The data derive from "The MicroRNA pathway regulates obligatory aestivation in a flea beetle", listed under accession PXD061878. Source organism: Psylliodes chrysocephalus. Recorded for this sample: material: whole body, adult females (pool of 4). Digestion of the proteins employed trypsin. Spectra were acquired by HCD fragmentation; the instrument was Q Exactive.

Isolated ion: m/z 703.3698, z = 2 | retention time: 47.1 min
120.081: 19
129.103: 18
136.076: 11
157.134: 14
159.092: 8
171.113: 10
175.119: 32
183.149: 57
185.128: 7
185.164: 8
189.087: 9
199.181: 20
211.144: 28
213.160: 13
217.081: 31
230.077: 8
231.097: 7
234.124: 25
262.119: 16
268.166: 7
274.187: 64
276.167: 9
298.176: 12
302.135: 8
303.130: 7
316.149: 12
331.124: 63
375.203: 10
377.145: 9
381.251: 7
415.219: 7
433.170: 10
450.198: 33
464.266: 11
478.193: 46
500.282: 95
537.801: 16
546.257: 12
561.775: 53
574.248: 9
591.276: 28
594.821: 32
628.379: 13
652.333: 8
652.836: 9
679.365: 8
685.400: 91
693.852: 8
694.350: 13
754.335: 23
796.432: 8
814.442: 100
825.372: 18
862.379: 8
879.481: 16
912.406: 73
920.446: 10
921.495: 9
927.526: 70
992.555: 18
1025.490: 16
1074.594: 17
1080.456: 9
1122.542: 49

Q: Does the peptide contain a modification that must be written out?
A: Modifications to report: none.

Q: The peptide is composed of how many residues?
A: Its length is 13 residues.

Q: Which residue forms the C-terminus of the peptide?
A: Arginine, written R.

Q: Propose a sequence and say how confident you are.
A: LGLPISAYGEETR [high]

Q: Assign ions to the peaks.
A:
- 136.076: imm Y
- 171.113: b2
- 175.119: y1
- 268.166: GLP internal
- 276.167: y2
- 298.176: PIS internal
- 381.251: b4
- 561.775: y10²⁺
- 574.248: y5-NH3
- 591.276: y5
- 754.335: y6
- 825.372: y7
- 912.406: y8
- 1025.490: y9
- 1122.542: y10

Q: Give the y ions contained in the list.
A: y1, y2, y5, y6, y7, y8, y9 and y10.

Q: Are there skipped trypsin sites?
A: None were missed.

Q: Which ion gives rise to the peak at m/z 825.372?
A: m/z: 825.372 | Ion: y7 | Description: the last 7 residues (AYGEETR), charge 1+